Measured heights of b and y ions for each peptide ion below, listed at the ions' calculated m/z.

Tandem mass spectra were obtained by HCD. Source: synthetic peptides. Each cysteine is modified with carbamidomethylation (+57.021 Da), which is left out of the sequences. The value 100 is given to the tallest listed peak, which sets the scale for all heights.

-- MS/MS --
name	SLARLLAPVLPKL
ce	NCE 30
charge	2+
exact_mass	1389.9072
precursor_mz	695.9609
n	mass	RA	label
1	132.10	1	y1
2	260.20	10	y2
3	357.25	89	y3
4	411.76	9	b8++
5	428.26	1	b4
6	461.30	3	b9++
7	470.33	8	y4
8	517.84	2	b10++
9	654.43	3	b6
10	666.45	4	y6
11	725.47	12	b7
12	737.49	2	y7
13	921.59	23	b9
14	1034.67	100	b10

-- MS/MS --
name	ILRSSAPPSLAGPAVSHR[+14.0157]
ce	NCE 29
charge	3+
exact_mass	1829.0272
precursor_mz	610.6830
n	mass	RA	label
1	189.13	17	y1
2	340.70	59	y6++
3	363.22	21	b7++
4	369.21	43	y7++
5	404.72	13	y8++
6	411.75	10	b8++
7	413.23	19	y3
8	455.26	30	b9++
9	461.27	4	y9++
10	511.80	22	b10++
11	512.29	23	y4
12	547.32	17	b11++
13	575.83	11	b12++
14	583.33	12	y5
15	601.84	27	y12++
16	628.38	57	b6
17	680.38	73	y6
18	737.41	100	y7
19	808.44	49	y8
20	909.52	46	b9
21	1008.56	12	y10
22	1022.60	14	b10
23	1093.64	25	b11
24	1150.66	31	b12

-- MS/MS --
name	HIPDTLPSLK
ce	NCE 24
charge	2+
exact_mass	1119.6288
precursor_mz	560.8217
n	mass	RA	label
1	251.15	74	b2
2	435.75	1	y8++
3	444.28	4	y4
4	492.29	2	y9++
5	658.41	2	y6
6	677.36	1	b6
7	870.49	100	y8
8	983.58	2	y9

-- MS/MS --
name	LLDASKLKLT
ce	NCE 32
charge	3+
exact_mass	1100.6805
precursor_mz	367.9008
n	mass	RA	label
1	120.07	100	y1
2	227.18	15	b2
3	233.15	34	y2
4	301.72	6	y5++
5	342.20	9	b3
6	345.23	19	y6++
7	361.24	55	y3
8	380.75	41	y7++
9	435.28	17	b8++
10	438.26	44	y8++
11	474.33	26	y4
12	494.81	24	y9++
13	602.42	30	y5
14	628.37	24	b6
15	689.46	47	y6
16	760.49	34	y7
17	869.55	10	b8
18	875.52	47	y8